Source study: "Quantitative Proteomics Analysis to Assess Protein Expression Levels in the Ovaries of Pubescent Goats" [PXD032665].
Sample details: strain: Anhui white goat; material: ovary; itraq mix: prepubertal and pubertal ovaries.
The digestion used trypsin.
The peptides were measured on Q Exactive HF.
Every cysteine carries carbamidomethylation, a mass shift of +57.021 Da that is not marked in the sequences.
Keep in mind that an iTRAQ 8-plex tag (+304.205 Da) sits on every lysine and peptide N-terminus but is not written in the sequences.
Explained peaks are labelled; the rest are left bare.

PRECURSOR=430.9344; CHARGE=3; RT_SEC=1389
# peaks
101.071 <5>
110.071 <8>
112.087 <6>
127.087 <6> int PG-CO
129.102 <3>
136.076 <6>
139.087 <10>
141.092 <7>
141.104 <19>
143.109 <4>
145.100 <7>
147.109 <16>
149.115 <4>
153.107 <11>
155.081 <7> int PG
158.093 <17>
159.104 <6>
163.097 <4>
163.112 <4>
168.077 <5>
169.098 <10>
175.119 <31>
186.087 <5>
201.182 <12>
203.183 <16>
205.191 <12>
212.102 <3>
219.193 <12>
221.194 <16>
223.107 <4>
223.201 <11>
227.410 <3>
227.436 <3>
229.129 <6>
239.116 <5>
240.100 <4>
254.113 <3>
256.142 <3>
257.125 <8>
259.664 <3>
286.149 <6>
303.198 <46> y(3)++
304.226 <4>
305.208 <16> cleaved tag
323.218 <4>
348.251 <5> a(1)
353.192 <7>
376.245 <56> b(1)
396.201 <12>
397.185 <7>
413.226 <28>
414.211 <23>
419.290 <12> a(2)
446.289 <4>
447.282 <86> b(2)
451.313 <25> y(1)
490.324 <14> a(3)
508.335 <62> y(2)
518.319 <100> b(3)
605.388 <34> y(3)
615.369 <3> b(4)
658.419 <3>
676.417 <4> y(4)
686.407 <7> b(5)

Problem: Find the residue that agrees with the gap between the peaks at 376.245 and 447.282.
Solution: Gap of 71.037 observed, consistent with residue mass 71.037 for alanine (A).

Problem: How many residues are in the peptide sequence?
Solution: 8 residues long.

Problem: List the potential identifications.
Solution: AAAPAPGK
Chance of being right: 99%